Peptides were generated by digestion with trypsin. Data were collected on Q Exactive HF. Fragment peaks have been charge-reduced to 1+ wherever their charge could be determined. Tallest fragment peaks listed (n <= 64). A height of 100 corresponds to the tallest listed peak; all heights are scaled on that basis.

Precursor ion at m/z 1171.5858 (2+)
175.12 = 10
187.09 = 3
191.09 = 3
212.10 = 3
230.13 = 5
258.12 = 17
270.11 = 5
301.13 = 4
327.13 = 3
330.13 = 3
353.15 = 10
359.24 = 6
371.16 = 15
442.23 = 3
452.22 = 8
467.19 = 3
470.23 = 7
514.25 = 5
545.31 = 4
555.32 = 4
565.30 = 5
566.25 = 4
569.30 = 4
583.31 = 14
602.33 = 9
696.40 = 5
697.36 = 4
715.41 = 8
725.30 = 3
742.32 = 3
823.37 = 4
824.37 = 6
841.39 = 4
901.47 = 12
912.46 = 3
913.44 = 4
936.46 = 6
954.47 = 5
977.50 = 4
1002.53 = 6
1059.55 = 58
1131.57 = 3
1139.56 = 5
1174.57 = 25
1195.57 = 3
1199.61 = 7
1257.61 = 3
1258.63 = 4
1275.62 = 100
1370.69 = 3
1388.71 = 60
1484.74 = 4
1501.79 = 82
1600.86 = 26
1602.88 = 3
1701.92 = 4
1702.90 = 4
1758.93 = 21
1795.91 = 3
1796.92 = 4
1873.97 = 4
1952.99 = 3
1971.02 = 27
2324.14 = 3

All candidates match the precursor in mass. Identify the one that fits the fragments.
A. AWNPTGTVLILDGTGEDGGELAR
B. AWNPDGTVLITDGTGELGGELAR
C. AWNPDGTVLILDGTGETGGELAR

B: AWNPDGTVLITDGTGELGGELAR. b and y ion matches: 7 for A, 21 for B and 16 for C.

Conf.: 0.99
Labelled peaks: {"y(1)+": 175.12, "NP internal": 212.10, "a(2)+": 230.13, "b(2)+": 258.12, "PDG internal": 270.11, "WN internal": 301.13, "NPD internal": 327.13, "y(3)+": 359.24, "PDGTV internal": 470.23, "y(5)+": 545.31, "PDGTVL internal": 583.31, "y(6)+": 602.33, "y(7)+": 715.41, "b(7)+": 742.32, "b(8)-H2O+": 823.37, "b(8)+": 841.39, "y(9)+": 901.47, "b(9)-H2O+": 936.46, "b(9)+": 954.47, "y(20)-NH3++": 977.50, "y(10)+": 1002.53, "y(11)+": 1059.55, "y(12)+": 1174.57, "y(13)-H2O+": 1257.61, "y(13)+": 1275.62, "y(14)-H2O+": 1370.69, "y(14)+": 1388.71, "y(15)+": 1501.79, "y(16)+": 1600.86, "y(17)+": 1701.92, "y(18)+": 1758.93, "y(19)+": 1873.97, "y(20)-H2O+": 1952.99, "y(20)+": 1971.02}